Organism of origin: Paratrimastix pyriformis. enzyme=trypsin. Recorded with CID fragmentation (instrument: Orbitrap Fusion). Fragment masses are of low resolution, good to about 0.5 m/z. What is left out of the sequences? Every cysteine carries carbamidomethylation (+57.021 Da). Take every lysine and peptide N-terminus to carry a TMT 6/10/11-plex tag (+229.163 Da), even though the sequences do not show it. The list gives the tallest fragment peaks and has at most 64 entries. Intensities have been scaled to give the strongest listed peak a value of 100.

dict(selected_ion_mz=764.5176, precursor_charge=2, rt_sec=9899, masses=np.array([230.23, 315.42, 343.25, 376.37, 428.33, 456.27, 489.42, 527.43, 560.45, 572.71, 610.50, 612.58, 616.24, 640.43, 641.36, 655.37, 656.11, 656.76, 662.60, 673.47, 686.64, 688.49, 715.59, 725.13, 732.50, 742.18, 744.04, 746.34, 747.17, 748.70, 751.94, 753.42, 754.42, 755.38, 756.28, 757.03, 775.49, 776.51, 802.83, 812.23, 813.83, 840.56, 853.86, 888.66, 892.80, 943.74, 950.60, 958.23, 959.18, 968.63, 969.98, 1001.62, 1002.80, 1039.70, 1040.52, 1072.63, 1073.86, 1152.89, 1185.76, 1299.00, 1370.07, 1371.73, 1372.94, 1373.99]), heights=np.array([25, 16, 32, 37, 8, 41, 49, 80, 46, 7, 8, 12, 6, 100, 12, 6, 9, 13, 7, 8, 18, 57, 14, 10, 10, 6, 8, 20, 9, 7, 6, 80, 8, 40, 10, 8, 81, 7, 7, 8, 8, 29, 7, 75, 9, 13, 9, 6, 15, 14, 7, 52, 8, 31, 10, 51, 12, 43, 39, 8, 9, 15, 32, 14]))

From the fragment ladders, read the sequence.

In neutral form, the 2+ precursor at m/z 764.5176 has a mass of 1527.021 Da.

Reading the y ions from the C-terminus, with water plus a proton (19.018) as the start:
y1 376.37: +357.35 = K(+229.16)
y2 489.42: +113.05 = L/I
y3 560.45: +71.03 = A
y4 688.49: +128.04 = Q
y5 775.49: +87.00 = S
y6 888.66: +113.17 = L/I
y7 1001.62: +112.96 = L/I
y8 1072.63: +71.01 = A
y9 1185.76: +113.13 = L/I
Delta mass, final y ion to intact peptide (MH+): 342.27 = L/I with the terminal +229.16

Take a proton (1.007) as the start and read the b series from the N-terminus:
b1 343.25: +342.24 = L/I with the terminal +229.16
b2 456.27: +113.02 = L/I
b3 527.43: +71.16 = A
b4 640.43: +113.00 = L/I
b5 753.42: +112.99 = L/I
b6 840.56: +87.14 = S
b7 968.63: +128.07 = Q
b8 1039.70: +71.07 = A
b9 1152.89: +113.19 = L/I
From: last b ion; to: whole peptide (MH+ - H2O); difference: 357.13 = K(+229.16)

The spectrum matches LLALLSQALK, whose calculated mass is 1527.017 Da. Telling L from I takes more than these masses.

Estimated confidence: confident, 99%
Annotation: a1 at 315.42, b1 at 343.25, y1 at 376.37, a2 at 428.33, b2 at 456.27, y2 at 489.42, b3 at 527.43, y3 at 560.45, a4 at 612.58, b4 at 640.43, b4 M+1 at 641.36, y4 at 688.49, b5 at 753.42, b5 M+1 at 754.42, p-18^2+ at 755.38, y5 at 775.49, y5 M+1 at 776.51, b6 at 840.56, y6 at 888.66, b7-18 at 950.60, b7 at 968.63, y7 at 1001.62, y7 M+1 at 1002.80, b8 at 1039.70, b8 M+1 at 1040.52, y8 at 1072.63, b9 at 1152.89, y9 at 1185.76